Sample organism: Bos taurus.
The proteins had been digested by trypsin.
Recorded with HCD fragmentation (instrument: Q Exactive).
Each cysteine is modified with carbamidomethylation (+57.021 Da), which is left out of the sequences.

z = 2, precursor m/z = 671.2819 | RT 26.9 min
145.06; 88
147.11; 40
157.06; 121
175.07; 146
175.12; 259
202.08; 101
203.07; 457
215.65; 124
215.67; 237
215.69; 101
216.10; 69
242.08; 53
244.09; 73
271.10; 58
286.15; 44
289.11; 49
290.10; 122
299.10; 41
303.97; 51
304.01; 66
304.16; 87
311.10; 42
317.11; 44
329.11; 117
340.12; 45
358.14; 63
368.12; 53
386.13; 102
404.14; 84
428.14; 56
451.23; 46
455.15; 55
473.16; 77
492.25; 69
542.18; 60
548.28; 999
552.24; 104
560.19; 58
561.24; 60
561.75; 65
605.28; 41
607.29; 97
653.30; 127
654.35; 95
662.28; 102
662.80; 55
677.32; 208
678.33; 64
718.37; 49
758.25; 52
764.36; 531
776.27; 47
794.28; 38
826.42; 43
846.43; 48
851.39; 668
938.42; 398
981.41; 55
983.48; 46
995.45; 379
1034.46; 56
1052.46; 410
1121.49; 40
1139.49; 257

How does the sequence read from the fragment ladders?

The precursor appears at m/z 671.2819 with charge 2+; its neutral mass is 1340.549 Da.

y-ion ladder, read starting at the C-terminus, from H2O plus a proton (19.018):
y1 175.12: +156.10 = R
y2 304.16: +129.04 = E
y3 451.23: +147.07 = F
y4 548.28: +97.05 = P
y5 677.32: +129.04 = E
y6 764.36: +87.04 = S
y7 851.39: +87.03 = S
y8 938.42: +87.03 = S
y9 995.45: +57.03 = G
y10 1052.46: +57.01 = G
y11 1139.49: +87.03 = S
What remains between the final y ion and the whole peptide (MH+)? 202.07 = a gap that may be A + M, or D + S (this step gives no order)

We read the b series from the N-terminus, starting from a proton (1.007):
b2 203.07: +202.06 = a gap that may be A + M, or D + S (this step gives no order)
b3 290.10: +87.03 = S
b(n) 404.14: +114.04 = tentatively N, or G + G
b(n) 794.28: +390.14 = a gap of unknown composition

That gives [202.06]SGGSSSEPFER; these steps do not settle the rest.

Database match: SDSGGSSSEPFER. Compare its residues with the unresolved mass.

202.06 Da is SD, whose residues add up to 202.059.
Peptide mass: 1340.548 Da (calculated).

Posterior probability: 99%
Interpreted peaks:
548.28  y4
851.39  y7
764.36  y6
203.07  b2
1052.46  y10
938.42  y8
995.45  y9
175.12  y1
1139.49  y11
677.32  y5
175.07  a2
290.10  b3
329.11  b4-H2O
386.13  b5-H2O
662.28  p-H2O^2+
202.08  internal SGG
145.06  internal SG
304.16  y2
404.14  b5
473.16  b6-H2O
561.75  y11-H2O^2+ isotope
561.24  y11-H2O^2+
560.19  b7-H2O
1034.46  y10-H2O
289.11  internal SGGS
776.27  b9-H2O
451.23  y3
317.11  internal DSGG
286.15  y2-H2O
1121.49  y11-H2O
794.28  b9